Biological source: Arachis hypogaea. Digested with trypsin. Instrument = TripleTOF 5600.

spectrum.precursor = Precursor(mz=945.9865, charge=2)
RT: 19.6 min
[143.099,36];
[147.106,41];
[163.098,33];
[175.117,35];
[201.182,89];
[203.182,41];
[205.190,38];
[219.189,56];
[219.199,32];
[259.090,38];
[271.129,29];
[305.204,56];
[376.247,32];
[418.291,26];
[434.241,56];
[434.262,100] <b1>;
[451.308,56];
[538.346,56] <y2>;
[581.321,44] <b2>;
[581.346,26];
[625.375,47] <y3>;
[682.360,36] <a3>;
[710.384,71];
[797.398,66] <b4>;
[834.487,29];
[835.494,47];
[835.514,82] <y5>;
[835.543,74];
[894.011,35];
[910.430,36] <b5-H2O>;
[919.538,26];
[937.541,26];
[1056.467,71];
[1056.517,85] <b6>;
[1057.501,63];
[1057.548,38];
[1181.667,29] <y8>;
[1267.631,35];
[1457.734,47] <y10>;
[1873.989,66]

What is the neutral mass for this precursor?
A neutral mass of 1889.958 Da follows from (m/z − 1.00728) × 2.

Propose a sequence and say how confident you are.
1. (+304.21)-EFESMQPLSSK(+304.21) (prob. 0.99)